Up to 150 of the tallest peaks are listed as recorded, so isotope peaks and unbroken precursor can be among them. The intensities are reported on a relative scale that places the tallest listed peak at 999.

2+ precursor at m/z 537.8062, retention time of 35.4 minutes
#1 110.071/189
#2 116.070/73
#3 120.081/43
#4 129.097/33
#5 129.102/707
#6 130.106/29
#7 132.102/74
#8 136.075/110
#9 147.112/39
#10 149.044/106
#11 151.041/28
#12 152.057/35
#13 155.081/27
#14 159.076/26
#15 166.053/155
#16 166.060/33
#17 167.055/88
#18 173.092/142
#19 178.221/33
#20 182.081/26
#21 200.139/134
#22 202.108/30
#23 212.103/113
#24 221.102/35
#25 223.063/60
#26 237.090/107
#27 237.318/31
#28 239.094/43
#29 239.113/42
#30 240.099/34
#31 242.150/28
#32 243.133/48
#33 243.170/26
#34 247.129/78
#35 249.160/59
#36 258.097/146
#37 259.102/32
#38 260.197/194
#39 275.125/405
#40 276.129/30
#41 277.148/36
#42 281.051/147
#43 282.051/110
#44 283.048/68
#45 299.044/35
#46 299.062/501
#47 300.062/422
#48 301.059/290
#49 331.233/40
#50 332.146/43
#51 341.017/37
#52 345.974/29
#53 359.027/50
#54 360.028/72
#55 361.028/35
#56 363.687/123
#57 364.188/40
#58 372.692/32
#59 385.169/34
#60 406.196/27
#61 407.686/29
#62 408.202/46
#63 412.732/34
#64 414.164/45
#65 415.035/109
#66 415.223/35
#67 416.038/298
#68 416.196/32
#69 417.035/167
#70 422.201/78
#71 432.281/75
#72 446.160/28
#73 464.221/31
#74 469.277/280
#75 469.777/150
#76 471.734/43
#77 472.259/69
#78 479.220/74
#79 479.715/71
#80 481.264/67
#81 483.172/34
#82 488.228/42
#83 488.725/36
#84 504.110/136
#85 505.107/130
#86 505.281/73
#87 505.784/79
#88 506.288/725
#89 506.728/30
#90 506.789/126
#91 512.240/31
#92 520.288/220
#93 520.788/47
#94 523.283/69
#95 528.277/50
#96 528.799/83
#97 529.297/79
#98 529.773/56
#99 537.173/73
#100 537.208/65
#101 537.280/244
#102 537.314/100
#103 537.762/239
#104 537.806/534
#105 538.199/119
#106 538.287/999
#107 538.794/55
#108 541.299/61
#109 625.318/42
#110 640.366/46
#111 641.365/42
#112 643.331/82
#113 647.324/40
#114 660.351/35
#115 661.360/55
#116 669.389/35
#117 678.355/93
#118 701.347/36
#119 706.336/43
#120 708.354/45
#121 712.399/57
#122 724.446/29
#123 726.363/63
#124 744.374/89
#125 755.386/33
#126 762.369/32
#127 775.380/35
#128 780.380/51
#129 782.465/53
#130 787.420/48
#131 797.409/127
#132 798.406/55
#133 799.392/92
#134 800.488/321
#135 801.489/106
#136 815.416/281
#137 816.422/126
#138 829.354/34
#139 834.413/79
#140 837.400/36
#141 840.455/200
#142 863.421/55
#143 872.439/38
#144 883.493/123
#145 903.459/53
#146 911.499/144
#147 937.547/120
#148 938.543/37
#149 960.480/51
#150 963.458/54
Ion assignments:
y1	132.102
y2	260.197
y3	331.233
y4	432.281
y8	800.488
y9	937.547
y9++	469.277
b2	275.125
b3	332.146
b6	643.331
b7	744.374
b7++	372.692
b8	815.416
b9++	472.259
y2-NH3	243.170
b5-H2O	512.240
b6-H2O	625.318
b7-H2O	726.363
b7-H2O++	363.687
b8-H2O	797.409
a2	247.129
a8	787.420
parent-H2O++	528.799
parent++	537.806
immonium H	110.071
b2 isotope	276.129
b7-H2O++ isotope	364.188
y9++ isotope	469.777
parent-H2O++ isotope	529.297
b8-H2O isotope	798.406
y8 isotope	801.489
b8 isotope	816.422
y9 isotope	938.543
Proposed sequence: HHGPTITAKL
Confidence: 99%
Calculated monoisotopic mass: 1073.5982 Da | Intensity explained: 27% | Backbone bonds with an ion: 7 of 9 | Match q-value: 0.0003 | From protein: Protein AMBP (AMBP, P02760) | Location: 141-150 | Organism: Homo sapiens | Observed mass: 1073.598 Da | Residues whose order the peaks leave open: P4-I6
Probable co-eluting peptide: LEERLAQAM[+15.9949] (2+), giving y1 166.053, y2 237.090, b2 243.133, b4 528.277, b5 641.365, b6 712.399, y7 834.413, b7 840.455, b8 911.499, y8 963.458

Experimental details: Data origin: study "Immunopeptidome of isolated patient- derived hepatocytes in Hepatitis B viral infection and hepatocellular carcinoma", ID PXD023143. Biological source: Homo sapiens. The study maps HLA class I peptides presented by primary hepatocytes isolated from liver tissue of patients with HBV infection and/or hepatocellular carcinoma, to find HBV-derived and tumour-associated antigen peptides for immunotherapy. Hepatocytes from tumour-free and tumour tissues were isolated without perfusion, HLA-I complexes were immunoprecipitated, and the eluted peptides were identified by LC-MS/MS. Measurement was carried out with no protease digestion. Mass spectrometer: Orbitrap Fusion Lumos. Fragmentation method: HCD.